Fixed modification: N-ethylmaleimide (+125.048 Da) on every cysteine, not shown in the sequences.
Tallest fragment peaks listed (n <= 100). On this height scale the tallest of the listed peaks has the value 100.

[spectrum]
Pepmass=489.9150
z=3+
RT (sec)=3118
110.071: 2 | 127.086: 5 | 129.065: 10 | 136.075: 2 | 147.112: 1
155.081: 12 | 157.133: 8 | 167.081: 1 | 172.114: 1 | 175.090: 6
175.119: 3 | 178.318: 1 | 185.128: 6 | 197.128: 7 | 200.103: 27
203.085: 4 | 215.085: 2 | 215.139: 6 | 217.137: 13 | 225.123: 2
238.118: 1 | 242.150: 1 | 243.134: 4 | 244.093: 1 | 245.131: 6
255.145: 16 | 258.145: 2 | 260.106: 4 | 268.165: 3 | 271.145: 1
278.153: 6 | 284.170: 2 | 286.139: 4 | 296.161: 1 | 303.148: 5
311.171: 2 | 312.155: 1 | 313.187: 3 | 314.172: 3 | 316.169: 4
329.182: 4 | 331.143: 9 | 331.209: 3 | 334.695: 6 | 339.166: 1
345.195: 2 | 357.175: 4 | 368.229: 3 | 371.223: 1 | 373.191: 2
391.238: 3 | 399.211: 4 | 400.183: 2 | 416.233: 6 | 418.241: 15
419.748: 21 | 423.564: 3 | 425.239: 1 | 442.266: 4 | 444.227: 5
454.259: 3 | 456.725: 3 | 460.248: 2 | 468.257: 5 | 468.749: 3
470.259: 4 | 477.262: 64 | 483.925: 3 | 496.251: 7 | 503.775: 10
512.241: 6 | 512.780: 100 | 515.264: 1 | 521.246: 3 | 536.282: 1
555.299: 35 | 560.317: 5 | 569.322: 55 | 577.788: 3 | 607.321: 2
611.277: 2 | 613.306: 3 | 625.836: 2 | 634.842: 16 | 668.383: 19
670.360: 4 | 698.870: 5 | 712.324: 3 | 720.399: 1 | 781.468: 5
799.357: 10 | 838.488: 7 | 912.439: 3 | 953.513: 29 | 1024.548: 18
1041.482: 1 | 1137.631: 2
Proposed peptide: ELALEISTDPDHK (probable, 90%)
Molecular formula: C63H102N16O24 | Monoisotopic mass: 1466.7253 Da | Observed mass: 1466.723 Da | Order not fixed by the main ion series: E1-L2
Peak identities:
200.103: y3(2+)
799.357: y7
496.251: y4
215.139: a2
512.241: y9-H2O(2+)
243.134: b2
521.246: y9(2+)
912.439: y8
577.788: y10(2+)
613.306: y11(2+)
314.172: b3
712.324: y6
456.725: y8(2+)
284.170: y2
110.071: imm. H
611.277: y5
225.123: b2-H2O
400.183: y7(2+)
1041.482: y9
296.161: b3-H2O
147.112: y1

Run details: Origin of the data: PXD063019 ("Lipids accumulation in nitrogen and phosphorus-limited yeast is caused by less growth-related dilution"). Species listed for the study: Yarrowia lipolytica and Rhodotorula toruloides. Conditions of this sample: strain: IFO0880; material: cells; method: label-free data-dependent acquisition, Orbitrap Fusion Lumos. Peptides were produced with trypsin as the protease. Fragmented by HCD.